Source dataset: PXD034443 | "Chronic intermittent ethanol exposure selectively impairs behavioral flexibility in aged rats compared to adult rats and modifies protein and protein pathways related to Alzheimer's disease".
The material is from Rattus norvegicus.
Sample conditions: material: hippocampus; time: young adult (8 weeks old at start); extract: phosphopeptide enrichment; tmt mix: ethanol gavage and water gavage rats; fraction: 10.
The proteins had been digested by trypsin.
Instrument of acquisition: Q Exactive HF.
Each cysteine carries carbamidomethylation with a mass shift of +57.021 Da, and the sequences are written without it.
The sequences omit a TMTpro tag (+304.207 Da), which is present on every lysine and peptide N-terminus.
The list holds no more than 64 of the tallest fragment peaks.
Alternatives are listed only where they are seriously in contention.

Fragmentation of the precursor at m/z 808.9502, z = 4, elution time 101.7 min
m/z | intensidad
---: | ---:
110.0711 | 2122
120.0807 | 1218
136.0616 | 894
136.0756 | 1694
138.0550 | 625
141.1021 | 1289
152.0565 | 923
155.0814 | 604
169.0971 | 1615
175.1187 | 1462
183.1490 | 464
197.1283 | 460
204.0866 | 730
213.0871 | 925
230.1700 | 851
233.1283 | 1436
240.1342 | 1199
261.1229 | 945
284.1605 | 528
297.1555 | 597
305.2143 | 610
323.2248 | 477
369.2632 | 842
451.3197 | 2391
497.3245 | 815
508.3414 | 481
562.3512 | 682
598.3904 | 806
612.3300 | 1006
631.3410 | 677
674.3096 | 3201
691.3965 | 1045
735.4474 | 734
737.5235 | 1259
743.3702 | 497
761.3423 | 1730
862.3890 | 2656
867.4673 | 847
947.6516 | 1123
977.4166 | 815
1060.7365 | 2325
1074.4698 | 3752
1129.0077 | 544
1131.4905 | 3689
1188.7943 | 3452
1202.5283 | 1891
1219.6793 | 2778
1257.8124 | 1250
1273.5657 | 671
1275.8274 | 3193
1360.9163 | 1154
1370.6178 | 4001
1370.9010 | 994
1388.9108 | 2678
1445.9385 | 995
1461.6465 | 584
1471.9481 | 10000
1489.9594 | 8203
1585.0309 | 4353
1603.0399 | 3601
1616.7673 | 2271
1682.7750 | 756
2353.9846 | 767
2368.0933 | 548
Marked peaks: 136.0756 -> imm(Y) | 141.1021 -> PA-CO internal | 155.0814 -> GP internal | 169.0971 -> PA internal | 175.1187 -> y1+ | 213.0871 -> PD internal | 233.1283 -> PY-CO internal | 240.1342 -> PAA internal | 261.1229 -> PY internal | 297.1555 -> PAAG internal | 305.2143 -> cleaved tag | 369.2632 -> b1++ | 674.3096 -> y6+ | 737.5235 -> b1+ | 761.3423 -> y7+ | 862.3890 -> y8+ | 947.6516 -> b3+ | 977.4166 -> y9+ | 1060.7365 -> b4+ | 1074.4698 -> y10+ | 1131.4905 -> y11+ | 1188.7943 -> b5+ | 1202.5283 -> y12+ | 1257.8124 -> b6-H2O+ | 1273.5657 -> y13+ | 1275.8274 -> b6+ | 1360.9163 -> a7+ | 1370.6178 -> y14+ | 1370.9010 -> b7-H2O+ | 1388.9108 -> b7+ | 1471.9481 -> b8-H2O+ | 1489.9594 -> b8+ | 1585.0309 -> b9-H2O+ | 1603.0399 -> b9+
Match: KPLLQSLTLPYPAAGPDTSPGESER, 99%
Modified residues: only the fixed ones
Elemental formula: C132[13C]14H236N32[15N]4O45
Theoretical neutral mass: 3231.7636 Da
Bond coverage: 18 of 24
Order not shown by the fragments: P2-L3, P10-Y11, P20-E24